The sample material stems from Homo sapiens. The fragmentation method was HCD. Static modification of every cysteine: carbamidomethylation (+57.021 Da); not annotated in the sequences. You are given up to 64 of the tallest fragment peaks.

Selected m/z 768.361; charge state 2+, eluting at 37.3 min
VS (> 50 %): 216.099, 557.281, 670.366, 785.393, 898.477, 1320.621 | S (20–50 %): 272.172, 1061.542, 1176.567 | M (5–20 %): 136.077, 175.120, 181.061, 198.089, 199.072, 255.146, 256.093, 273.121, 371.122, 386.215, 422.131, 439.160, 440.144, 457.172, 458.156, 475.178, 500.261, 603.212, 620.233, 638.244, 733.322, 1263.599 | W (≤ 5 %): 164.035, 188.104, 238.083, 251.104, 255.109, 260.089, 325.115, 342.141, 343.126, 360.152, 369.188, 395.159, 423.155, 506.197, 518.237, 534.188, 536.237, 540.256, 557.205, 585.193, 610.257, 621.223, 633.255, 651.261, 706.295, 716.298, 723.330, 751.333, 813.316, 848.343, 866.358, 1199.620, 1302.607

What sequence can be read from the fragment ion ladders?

Precursor m/z 768.361 at 2+ works out to 1534.707 Da neutral mass.

y fragments, read from the C-terminus, starting with one water and one proton (19.018):
y1 175.120: +156.102 = R
y2 272.172: +97.052 = P
y3 386.215: +114.043 = N
y4 500.261: +114.046 = N
y5 557.281: +57.020 = G
y6 670.366: +113.085 = L/I
y7 785.393: +115.027 = D
y8 898.477: +113.084 = L/I
y9 1061.542: +163.065 = Y
y10 1176.567: +115.025 = D
y11 1263.599: +87.032 = S
y12 1320.621: +57.022 = G
Delta mass, final y ion to intact peptide (MH+): 215.09 = a gap that could be N + T, or Q + S

b series, reading in from the N-terminus, initial value a proton (1.007):
b2 216.099: +215.092 = a gap that could be N + T, or Q + S
b3 273.121: +57.022 = G
b4 360.152: +87.031 = S
b5 475.178: +115.026 = D
b6 638.244: +163.066 = Y
b7 751.333: +113.089 = L/I
b8 866.358: +115.025 = D

Putting the steps together: [215.092 Da]GSDYLDLGNNPR. This is not a full sequence. L = Leu or Ile.

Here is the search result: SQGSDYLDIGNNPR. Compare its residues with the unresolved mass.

SQ accounts for the 215.092 gap (calc. 215.091).
Calculated mass 1534.701 Da; observed 1534.707 Da.

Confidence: near certain
Fragment assignments:
136.08: imm Y
175.12: y1
188.10: a2
198.09: b2-H2O
199.07: b2-NH3
216.10: b2
255.11: b3-H2O
255.15: y2-NH3
256.09: b3-NH3
260.09: internal-GSD
272.17: y2
273.12: b3
342.14: b4-H2O
343.13: b4-NH3
360.15: b4
369.19: y3-NH3
386.22: y3
423.16: internal-GSDY
457.17: b5-H2O
458.16: b5-NH3
475.18: b5
500.26: y4
540.26: y5-NH3
557.28: y5
620.23: b6-H2O
621.22: b6-NH3
638.24: b6
670.37: y6
723.33: a7
733.32: b7-H2O
751.33: b7
785.39: y7
848.34: b8-H2O
866.36: b8
898.48: y8
1061.54: y9
1176.57: y10
1263.60: y11
1302.61: y12-H2O
1320.62: y12